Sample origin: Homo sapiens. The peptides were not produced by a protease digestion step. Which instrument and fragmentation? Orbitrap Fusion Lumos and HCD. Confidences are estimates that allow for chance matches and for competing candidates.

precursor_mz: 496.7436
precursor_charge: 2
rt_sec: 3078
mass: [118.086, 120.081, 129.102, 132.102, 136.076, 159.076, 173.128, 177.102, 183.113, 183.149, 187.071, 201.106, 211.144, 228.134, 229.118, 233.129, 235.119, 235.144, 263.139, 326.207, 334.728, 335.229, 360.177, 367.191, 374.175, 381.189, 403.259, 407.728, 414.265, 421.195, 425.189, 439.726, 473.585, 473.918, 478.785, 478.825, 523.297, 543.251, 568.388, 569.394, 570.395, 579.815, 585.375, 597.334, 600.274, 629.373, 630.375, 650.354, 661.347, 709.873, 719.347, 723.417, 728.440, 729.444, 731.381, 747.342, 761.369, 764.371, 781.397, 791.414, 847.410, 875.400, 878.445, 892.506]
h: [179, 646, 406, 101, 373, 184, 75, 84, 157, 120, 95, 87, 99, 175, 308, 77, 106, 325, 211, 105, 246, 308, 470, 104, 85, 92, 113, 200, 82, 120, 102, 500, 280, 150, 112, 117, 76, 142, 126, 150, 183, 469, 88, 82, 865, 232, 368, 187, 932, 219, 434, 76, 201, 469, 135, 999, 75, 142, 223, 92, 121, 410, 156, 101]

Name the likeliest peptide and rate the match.
DAREAGFQV (0.98)

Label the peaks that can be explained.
{"y1": 118.086, "b2": 187.071, "b5": 543.251, "b6": 600.274, "b7": 747.342, "b7++": 374.175, "b8": 875.400, "y2-H2O": 228.134, "y2-NH3": 229.118, "a2": 159.076, "a7": 719.347, "a8": 847.410, "imm(F)": 120.081}

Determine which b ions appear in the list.
b2, b5, b6, b7 and b8.